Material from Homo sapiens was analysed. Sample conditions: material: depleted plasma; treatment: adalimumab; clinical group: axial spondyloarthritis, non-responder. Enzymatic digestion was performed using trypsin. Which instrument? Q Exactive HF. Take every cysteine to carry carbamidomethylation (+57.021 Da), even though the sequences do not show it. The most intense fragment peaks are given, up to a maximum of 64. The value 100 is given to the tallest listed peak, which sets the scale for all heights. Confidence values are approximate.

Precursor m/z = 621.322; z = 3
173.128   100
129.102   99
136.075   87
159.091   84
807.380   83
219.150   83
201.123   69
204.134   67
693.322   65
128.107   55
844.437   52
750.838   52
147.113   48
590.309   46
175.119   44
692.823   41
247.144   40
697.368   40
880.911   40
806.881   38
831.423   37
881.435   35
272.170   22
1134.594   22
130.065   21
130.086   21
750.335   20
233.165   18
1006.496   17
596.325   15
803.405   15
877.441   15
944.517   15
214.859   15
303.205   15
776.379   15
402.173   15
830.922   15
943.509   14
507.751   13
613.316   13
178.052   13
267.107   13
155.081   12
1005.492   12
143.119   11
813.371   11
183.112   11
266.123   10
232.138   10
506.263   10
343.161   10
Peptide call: VTGWGNLKETWTAN[+0.9840]VGK (good)
Mods: deamidation on N14
Theoretical neutral mass: 1860.9370 Da
Matched intensity: 39%
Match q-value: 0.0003
Source protein: Prothrombin (F2, P00734)
Position in protein: 501-517
Taxon: Homo sapiens
Order not shown by the fragments: V1-T2, G3-L7, T12-N14
Annotated peaks: y(1)-H2O = 129.102; y(1)-NH3 = 130.086; y(1) = 147.113; imm. W = 159.091; a(2) = 173.128; b(2)-H2O = 183.112; b(2) = 201.123; y(2) = 204.134; y(3) = 303.205; internal-AN[+0.9840]VG = 343.161; y(6) = 590.309; y(7) = 776.379; y(15) 2+ = 831.423; y(8) = 877.441; y(9) = 1006.496; y(10) = 1134.594